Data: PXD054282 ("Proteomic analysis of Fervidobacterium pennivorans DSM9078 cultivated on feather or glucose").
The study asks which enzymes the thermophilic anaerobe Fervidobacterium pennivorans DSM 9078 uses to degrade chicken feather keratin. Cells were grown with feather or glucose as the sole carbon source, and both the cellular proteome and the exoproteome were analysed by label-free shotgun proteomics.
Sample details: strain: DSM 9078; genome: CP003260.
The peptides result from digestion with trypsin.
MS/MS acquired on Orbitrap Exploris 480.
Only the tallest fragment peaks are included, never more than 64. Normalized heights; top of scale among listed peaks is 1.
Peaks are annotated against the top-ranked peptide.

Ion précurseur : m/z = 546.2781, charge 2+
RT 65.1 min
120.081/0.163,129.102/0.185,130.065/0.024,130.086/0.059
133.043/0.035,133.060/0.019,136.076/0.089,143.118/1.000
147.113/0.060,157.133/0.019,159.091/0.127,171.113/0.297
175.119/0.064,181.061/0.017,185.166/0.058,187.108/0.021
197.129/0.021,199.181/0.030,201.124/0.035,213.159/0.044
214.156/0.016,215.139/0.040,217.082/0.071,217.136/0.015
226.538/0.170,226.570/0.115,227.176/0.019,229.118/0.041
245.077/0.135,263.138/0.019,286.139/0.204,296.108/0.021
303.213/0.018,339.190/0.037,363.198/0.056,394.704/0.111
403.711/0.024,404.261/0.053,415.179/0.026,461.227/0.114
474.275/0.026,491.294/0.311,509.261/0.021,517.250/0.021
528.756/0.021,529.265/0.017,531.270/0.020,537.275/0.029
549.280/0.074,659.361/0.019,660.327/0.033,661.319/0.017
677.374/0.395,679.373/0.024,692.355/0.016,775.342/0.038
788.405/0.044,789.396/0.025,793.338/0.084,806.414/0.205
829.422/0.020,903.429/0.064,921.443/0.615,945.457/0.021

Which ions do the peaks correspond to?
y(1) +K: 147.113
y(2) +R: 303.213
y(3) +T: 404.261
y(4) +S: 491.294
y(5) +W: 677.374
y(5)++: 339.190
y(6) +E: 806.414
y(6)++: 403.711
y(7) +D: 921.443
y(7)++: 461.227
b(2) +GI: 171.113
b(3) +D: 286.139
b(4) +E: 415.179
y(1)-H2O: 129.102
y(1)-NH3: 130.086
y(5)-H2O: 659.361
y(6)-H2O: 788.405
y(6)-NH3: 789.396
y(6)-H2O++: 394.704
y(7)-H2O: 903.429
a(2): 143.118
precursor-H2O++: 537.275
internal ID-CO: 201.124
internal DE-CO: 217.082
internal ID: 229.118
internal DE: 245.077
internal WSTR: 531.270
imm(W): 159.091

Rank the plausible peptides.
GIDEWSTRK (99%)